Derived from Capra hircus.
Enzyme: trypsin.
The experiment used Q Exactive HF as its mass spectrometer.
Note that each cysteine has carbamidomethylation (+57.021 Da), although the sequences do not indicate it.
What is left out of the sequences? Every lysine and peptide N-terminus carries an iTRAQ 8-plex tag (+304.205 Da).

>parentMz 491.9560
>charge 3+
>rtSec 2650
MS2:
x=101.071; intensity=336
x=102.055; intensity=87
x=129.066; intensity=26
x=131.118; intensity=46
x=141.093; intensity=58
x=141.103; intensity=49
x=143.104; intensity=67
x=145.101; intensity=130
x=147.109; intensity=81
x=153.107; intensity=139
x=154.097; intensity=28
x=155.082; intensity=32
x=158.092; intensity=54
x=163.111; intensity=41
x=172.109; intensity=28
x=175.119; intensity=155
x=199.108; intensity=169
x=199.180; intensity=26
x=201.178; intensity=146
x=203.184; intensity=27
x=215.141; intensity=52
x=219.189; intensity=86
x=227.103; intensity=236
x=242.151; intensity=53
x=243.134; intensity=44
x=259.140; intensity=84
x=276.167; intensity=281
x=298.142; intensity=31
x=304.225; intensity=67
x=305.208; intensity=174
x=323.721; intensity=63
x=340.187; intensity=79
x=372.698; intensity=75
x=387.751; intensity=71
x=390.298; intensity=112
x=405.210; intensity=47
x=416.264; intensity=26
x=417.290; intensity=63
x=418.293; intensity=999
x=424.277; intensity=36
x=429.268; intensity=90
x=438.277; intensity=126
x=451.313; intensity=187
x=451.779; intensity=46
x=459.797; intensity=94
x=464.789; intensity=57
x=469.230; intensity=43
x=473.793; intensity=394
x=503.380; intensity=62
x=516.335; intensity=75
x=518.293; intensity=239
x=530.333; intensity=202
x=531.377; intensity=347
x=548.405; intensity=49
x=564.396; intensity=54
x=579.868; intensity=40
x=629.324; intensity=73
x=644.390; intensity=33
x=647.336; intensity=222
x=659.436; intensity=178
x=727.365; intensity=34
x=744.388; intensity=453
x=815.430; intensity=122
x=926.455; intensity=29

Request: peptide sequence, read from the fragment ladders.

At charge 3+, a precursor m/z of 491.9560 gives a neutral mass of 1472.846 Da.

With water plus a proton (19.018) as the starting point, the y ladder from the C-terminus reads:
y1 175.119: +156.101 = R
y2 276.167: +101.048 = T
y3 405.210: +129.043 = E
y4 518.293: +113.083 = L/I
y5 647.336: +129.043 = E
y6 744.388: +97.052 = P
y7 815.430: +71.042 = A
MH+ exceeds the last y ion by 658.42, corresponding to a gap that this step does not resolve

Series: b; read from: N-terminus; start: a proton (1.007):
b1 418.293: +417.286 = L/I with the terminal +304.21
b2 531.377: +113.084 = L/I
b3 659.436: +128.059 = Q

The match is the peptide LLQAPELETR. Its calculated mass is 1472.851 Da. Note that the steps do not separate L from I.

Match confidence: secure
Assigned peaks:
imm(Q)	101.071
imm(E)	102.055
y1-NH3+	158.092
y1+	175.119
internal-PE-CO	199.108
internal-PE	227.103
internal-LQ	242.151
internal-EL	243.134
y2-NH3+	259.140
y2+	276.167
internal-APE	298.142
internal-PEL	340.187
y6++	372.698
a1+	390.298
y3+	405.210
b1+	418.293
internal-PELE	469.230
a2+	503.380
y4+	518.293
b2+	531.377
y5-H2O+	629.324
y5+	647.336
b3+	659.436
y6-NH3+	727.365
y6+	744.388
y7+	815.430
y8-NH3+	926.455